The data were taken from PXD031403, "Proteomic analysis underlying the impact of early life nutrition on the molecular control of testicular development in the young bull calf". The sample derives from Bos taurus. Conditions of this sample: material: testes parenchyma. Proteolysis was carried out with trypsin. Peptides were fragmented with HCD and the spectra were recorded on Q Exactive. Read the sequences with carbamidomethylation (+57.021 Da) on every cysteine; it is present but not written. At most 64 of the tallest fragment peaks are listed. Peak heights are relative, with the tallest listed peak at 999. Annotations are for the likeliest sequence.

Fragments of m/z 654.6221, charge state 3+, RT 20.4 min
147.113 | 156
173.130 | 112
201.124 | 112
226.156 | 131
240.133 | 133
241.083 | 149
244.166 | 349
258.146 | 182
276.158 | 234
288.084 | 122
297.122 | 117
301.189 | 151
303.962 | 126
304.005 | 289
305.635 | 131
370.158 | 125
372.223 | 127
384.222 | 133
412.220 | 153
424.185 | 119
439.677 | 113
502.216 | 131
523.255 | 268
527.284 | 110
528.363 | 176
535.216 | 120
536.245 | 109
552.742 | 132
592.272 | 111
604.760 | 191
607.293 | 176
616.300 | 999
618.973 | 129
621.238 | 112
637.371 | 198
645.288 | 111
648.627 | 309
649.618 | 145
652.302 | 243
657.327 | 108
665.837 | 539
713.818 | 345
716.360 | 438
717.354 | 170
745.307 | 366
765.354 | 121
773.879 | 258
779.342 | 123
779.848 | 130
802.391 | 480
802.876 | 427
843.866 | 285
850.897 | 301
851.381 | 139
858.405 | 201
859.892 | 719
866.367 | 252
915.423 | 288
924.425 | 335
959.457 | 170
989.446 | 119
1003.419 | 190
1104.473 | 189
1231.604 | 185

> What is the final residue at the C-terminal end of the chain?
It is lysine (K).

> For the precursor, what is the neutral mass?
1960.844 Da, where the mass equals 3 times (m/z − 1.00728).

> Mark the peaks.
y1 +K = 147.113; y2 +E = 276.158; y4 +ME = 536.245; y7 +SQD = 866.367; y8 +H = 1003.419; y8 2+ = 502.216; y9 +T = 1104.473; y9 2+ = 552.742; b6 = 745.307; b7 +I = 858.405; b8 +T = 959.457; b10 2+ +HS = 592.272; b12 2+ +QD = 713.818; b13 2+ +M = 779.342; b14 2+ +E = 843.866; y2-H2O = 258.146; prec-H2O 3+ = 648.627; b13 2+ iso1 = 779.848

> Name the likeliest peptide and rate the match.
REESNEITHSQDMEEK - secure

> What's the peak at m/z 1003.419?
m/z 1003.419: y8, the last 8 residues (HSQDMEEK), charge 1+.

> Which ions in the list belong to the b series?
b6, b7, b8, b10, b12, b13 and b14.

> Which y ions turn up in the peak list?
y1, y2, y4, y7, y8 and y9.

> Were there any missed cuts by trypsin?
Uncut after R1; total 1.